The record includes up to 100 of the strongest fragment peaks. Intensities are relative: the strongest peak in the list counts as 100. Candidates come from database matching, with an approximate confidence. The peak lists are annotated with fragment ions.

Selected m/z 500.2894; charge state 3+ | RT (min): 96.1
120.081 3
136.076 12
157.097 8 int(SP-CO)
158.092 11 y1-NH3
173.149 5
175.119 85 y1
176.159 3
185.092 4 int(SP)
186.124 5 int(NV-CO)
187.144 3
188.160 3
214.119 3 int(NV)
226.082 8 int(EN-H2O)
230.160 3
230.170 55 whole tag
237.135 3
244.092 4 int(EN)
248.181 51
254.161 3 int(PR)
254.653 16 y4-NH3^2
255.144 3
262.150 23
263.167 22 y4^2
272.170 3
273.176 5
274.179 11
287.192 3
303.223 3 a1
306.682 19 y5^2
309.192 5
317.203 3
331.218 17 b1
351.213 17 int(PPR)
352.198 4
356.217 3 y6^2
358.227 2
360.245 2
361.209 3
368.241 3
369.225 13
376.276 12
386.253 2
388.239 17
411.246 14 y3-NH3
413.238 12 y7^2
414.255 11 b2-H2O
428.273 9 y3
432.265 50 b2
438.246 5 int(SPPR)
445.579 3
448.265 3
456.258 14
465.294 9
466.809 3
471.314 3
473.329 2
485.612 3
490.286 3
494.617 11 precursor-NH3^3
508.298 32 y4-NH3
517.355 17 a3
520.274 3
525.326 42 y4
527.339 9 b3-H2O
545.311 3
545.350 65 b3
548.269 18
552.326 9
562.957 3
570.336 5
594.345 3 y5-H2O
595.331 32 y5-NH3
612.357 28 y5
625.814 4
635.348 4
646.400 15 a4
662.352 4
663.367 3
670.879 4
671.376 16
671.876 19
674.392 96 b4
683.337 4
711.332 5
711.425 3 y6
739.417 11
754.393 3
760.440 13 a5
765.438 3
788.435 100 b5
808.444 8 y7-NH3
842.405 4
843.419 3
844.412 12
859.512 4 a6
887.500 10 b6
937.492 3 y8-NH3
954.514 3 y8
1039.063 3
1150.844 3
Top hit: (tmt)-TTLENVSPPRR, near certain, 98%
Formula: C61[13C]4H112N19[15N]O20
Precursor mass error: -0.2 ppm
Matched intensity: 69%
Organism: Homo sapiens
Order taken from the database: P9-R10

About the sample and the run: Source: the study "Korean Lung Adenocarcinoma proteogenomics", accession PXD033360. The sample was obtained from Homo sapiens. Sample details: material: lung tissue; clinical group: never-smoker lung adenocarcinoma without EGFR or ALK alteration; extract: tryptic peptides, high-pH reversed-phase fraction, global proteome; fraction: 14. The sample was digested using trypsin. Measured on Q Exactive (HCD).